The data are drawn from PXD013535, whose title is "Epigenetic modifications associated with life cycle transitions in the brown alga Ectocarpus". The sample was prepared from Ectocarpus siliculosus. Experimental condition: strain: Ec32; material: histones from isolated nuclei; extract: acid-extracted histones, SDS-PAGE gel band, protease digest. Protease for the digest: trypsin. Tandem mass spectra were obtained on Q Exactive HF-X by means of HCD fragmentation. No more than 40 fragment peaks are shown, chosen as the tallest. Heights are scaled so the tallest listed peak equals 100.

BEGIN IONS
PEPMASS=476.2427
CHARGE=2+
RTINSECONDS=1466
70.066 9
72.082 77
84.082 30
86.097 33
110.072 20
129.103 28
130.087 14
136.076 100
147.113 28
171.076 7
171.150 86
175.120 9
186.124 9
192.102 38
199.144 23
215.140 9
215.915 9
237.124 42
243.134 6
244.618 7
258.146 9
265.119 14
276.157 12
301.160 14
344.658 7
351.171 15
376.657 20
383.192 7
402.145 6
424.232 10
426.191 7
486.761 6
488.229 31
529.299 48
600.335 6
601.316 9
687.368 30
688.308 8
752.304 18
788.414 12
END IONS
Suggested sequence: YTSAPGVEK
Confidence in the match: confident, 99%
Modifications: none
Explained intensity: 53%
Source protein: Uncharacterized protein (Esi_0041_0117, D8LMW4)
Residues: 1366-1374
Neutral mass: 950.471 Da
Order not shown by the fragments: P5-V7
Peak identities: {"70.066": "imm(P)", "72.082": "imm(V)", "84.082": "imm(K-17)", "129.103": "y1-18", "130.087": "y1-17", "136.076": "imm(Y)", "147.113": "y1", "237.124": "a2", "258.146": "y2-18", "265.119": "b2", "276.157": "y2", "383.192": "int PGVE", "529.299": "y5", "600.335": "y6", "687.368": "y7", "788.414": "y8"}